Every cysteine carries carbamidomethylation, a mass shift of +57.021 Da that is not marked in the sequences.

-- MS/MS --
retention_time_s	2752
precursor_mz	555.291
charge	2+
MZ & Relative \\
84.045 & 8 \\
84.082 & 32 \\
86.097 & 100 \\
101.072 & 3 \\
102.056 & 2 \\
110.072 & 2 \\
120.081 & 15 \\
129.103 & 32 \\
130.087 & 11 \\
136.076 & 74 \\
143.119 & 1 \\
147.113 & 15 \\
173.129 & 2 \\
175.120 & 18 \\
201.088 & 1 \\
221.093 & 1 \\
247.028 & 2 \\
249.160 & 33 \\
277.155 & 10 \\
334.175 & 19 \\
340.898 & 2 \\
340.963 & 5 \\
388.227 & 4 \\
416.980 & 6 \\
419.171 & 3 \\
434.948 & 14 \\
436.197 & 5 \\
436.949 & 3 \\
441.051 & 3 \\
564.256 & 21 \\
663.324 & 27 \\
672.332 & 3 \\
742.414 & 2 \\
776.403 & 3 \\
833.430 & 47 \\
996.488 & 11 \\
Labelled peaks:
L/I immonium	86.097
Y immonium	136.076
y7	833.430
a2	249.160
y5	663.324
y4	564.256
b3	334.175
y1	175.120
y8	996.488
b2	277.155
Q-17 immonium	84.045
y3	436.197
y3-17	419.171
y6	776.403
Q immonium	101.072
int YG	221.093
Putative IDs:
* LYGLVQCTR | 99%
Modifications: only the fixed ones
Cleavages seen: 7 of 8
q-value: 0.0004
Protein match: Cysteine-rich repeat secretory protein 38 (CRRSP38, Q9LRJ9)
Species: Arabidopsis thaliana
Measured neutral mass: 1108.567 Da

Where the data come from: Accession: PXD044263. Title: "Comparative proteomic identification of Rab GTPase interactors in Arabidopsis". Sample: Arabidopsis thaliana. Conditions of this sample: strain: Col-0; material: roots; treatment: naphthyl acetic acid; dose: 5 µM; time: 3 days after treatment (17 days growth); medium: 0.3x Murashige and Skoog, 1% sucrose, liquid; extract: anti-GFP co-immunoprecipitation of crosslinked microsomes. Enzymatic digestion was performed using trypsin. Which instrument? Q Exactive.